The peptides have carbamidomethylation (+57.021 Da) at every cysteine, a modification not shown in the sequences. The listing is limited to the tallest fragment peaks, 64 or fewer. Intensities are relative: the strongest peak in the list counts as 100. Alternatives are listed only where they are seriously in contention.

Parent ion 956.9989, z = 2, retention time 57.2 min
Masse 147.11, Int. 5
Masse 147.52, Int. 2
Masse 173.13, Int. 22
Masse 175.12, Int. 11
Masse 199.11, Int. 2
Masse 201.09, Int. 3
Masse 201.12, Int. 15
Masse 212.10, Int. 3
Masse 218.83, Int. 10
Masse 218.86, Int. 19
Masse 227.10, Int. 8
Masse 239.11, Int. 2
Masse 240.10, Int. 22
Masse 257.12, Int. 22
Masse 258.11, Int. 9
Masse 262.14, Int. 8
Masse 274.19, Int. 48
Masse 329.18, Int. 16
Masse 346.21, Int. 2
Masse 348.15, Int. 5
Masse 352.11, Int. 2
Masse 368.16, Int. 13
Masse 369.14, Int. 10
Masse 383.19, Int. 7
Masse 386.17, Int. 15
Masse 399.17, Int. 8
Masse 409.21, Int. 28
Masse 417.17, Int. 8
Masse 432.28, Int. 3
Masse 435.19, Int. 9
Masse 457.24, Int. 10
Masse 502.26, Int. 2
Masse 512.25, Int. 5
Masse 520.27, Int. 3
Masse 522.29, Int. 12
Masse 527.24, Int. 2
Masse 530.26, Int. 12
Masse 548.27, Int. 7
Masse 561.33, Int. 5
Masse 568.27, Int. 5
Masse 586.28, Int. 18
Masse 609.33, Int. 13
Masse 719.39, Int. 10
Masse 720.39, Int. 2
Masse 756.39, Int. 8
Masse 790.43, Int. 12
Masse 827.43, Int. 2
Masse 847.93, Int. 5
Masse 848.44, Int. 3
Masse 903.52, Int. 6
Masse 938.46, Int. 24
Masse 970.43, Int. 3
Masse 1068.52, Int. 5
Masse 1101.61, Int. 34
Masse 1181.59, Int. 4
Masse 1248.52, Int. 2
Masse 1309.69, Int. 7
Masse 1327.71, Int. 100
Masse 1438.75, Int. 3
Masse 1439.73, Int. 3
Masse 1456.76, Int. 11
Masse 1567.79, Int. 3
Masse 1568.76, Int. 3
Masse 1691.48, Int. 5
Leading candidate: SIQQEPEPTLASAETALK [confident]
Calculated mass: 1911.9789 Da
Mass error: +2.3 ppm
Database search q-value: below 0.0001
Precursor neutral mass: 1911.983 Da
Order not shown by the fragments: S1-I2, P6-E7, P8-T9, S12-A13, T15-L17
Assigned peaks: 147.11 [y1], 432.28 [y4], 561.33 [y5], 719.39 [y7], 790.43 [y8], 903.52 [y9], 1101.61 [y11], 1327.71 [y13], 1456.76 [y14], 201.12 [b2], 329.18 [b3], 457.24 [b4], 586.28 [b5], 1309.69 [y13-18], 1438.75 [y14-18], 1439.73 [y14-17], 1567.79 [y15-17], 847.93 [y16-18^2], 568.27 [b5-18], 173.13 [a2], 199.11 [internal PT], 201.09 [internal AE], 227.10 [internal EP], 240.10 [internal QE-18], 257.12 [internal QQ], 258.11 [internal QE], 368.16 [internal QQE-18], 386.17 [internal QQE], 609.33 [internal PEPTLA]

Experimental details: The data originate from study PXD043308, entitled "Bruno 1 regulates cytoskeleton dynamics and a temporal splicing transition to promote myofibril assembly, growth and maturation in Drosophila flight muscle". Taxon: Drosophila melanogaster. The sample: material: flight muscle. Proteolysis was carried out with trypsin. Acquisition details: instrument Q Exactive HF, fragmentation HCD.